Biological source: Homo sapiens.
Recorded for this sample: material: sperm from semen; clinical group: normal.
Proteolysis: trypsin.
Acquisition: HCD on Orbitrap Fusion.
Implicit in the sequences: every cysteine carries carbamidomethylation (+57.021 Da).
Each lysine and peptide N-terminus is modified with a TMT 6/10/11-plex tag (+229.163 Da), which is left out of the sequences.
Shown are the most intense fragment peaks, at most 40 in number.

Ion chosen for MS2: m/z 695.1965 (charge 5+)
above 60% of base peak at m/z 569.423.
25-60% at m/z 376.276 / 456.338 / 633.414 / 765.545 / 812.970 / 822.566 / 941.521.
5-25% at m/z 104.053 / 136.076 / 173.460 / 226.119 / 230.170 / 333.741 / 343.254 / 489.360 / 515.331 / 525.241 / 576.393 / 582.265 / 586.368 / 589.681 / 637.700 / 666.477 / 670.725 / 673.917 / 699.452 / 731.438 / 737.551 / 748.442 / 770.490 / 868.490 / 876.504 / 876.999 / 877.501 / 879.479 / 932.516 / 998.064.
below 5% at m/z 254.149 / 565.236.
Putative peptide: LILPVGPAGGNQMLEQYDKLQDGSIK (confidence 99%)
Modified residues: only the fixed ones
Elemental formula: C147[13C]12H262N35[15N]3O45S
Theoretical neutral mass: 3470.9416 Da
Precursor error: +1.3 ppm
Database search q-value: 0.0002
Protein's organism: Homo sapiens
Measured neutral mass: 3470.946 Da
Residues the ladder does not order: P7-M13, D18-L20
Explained peaks: 104.05 (M immonium), 136.08 (Y immonium), 226.12 (internal GPA), 230.17 (tag ion), 254.15 (internal PVG), 343.25 (b1+), 376.28 (y1+), 456.34 (b2+), 489.36 (y2+), 525.24 (internal PAGGNQ), 569.42 (b3+), 576.39 (y3+), 633.41 (y4+), 666.48 (b4+), 731.44 (y9++), 737.55 (a5+), 748.44 (y5+), 765.55 (b5+), 812.97 (y10++), 822.57 (b6+), 868.49 (y11-NH3++), 876.50 (y6+), 877.00 (y11++), 877.50 (y11++ isotope), 932.52 (y12-H2O++), 941.52 (y12++), 998.06 (y13++)